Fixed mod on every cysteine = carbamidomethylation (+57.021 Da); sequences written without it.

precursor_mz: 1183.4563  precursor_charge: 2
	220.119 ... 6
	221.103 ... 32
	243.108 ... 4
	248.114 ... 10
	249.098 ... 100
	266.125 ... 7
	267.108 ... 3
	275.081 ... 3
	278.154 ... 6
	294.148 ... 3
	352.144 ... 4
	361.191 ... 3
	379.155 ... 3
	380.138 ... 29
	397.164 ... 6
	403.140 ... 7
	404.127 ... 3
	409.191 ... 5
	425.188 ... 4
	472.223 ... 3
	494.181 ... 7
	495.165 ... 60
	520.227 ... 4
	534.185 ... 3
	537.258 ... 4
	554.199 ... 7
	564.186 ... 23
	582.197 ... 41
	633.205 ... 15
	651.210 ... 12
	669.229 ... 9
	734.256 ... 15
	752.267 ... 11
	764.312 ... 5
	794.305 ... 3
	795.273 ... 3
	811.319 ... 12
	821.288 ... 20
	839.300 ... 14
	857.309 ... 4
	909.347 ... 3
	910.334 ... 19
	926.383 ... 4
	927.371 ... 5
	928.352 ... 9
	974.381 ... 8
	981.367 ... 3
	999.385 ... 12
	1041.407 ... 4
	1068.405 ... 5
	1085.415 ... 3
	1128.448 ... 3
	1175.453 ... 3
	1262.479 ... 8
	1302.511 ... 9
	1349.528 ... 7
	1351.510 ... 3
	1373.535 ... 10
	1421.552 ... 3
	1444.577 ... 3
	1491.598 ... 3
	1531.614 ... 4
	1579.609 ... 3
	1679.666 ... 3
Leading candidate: QHMDSSTSAASSSNYCNQMMK via the M+1 peak
Est. probability: 85%
Other candidates: another sequence or form (15%)
Modifications: only the fixed ones
Monoisotopic mass: 2363.9239 Da
Share of listed intensity explained: 62%
Backbone bonds with an ion: 13 of 20
Order not shown by the fragments: Q1-H2, T7-S8, S13-N14, C16-N17, M20-K21
Fragment ions: 243.108 = internal-NQ; 248.114 = b2-H2O+; 249.098 = b2-NH3+; 266.125 = b2+; 275.081 = internal-CN; 278.154 = y2+; 379.155 = b3-H2O+; 380.138 = b3-NH3+; 397.164 = b3+; 403.140 = internal-CNQ; 409.191 = y3+; 494.181 = b4-H2O+; 495.165 = b4-NH3+; 520.227 = y4-NH3+; 537.258 = y4+; 582.197 = b5-NH3+; 669.229 = b6-NH3+; 794.305 = y6-NH3+; 811.319 = y6+; 857.309 = b8-NH3+; 927.371 = y17++; 928.352 = b9-NH3+; 974.381 = y7+; 999.385 = b10-NH3+; 1041.407 = y19-H2O++; 1085.415 = b11-H2O+; 1175.453 = y9+; 1262.479 = y10+; 1349.528 = y11+; 1373.535 = b14-H2O+; 1491.598 = y13+; 1679.666 = y15+

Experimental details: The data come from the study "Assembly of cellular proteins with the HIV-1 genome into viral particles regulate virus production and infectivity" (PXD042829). Material from Homo sapiens was analysed. Proteolysis was carried out with trypsin. MS/MS acquired on Q Exactive. Processing: isotope clusters collapsed and converted to charge 1; other peaks left as measured.